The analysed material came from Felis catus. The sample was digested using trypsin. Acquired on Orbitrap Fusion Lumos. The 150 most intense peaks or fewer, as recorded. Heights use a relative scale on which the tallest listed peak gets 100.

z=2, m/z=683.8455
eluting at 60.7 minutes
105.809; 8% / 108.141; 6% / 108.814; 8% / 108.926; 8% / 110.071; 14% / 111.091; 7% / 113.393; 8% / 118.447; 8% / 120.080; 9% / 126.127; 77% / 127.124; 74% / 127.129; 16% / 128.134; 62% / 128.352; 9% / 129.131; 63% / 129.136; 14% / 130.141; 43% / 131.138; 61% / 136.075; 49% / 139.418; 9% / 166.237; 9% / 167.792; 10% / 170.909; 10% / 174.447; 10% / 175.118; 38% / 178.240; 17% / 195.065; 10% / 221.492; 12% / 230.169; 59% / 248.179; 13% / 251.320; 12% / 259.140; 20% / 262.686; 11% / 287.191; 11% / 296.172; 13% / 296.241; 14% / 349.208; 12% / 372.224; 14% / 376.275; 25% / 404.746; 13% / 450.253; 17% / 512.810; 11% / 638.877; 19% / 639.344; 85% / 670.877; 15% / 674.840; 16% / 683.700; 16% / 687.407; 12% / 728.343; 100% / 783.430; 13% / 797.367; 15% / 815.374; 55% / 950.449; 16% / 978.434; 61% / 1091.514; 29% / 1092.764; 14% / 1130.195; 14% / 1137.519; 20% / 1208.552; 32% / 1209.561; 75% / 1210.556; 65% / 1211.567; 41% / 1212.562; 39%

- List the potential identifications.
  - [TMT6plex]-GYYDSYLTR | 0.99

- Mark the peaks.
  126.127 reporter ion, 127.124 reporter ion, 127.129 reporter ion, 128.134 reporter ion, 129.131 reporter ion, 129.136 reporter ion, 130.141 reporter ion, 131.138 reporter ion, 136.075 immonium Y, 175.118 y1, 230.169 whole tag, 259.140 y2-NH3, 287.191 b1, 372.224 y3-NH3, 450.253 b2, 639.344 y5, 674.840 precursor-H2O(2+), 728.343 b4, 797.367 b5-H2O, 815.374 b5, 978.434 b6, 1091.514 b7

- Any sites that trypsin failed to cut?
  No missed cleavages.

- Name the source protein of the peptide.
  5-formyltetrahydrofolate cyclo-ligase (SNRNP70, A0ABI7ZH22), residues 441 to 449.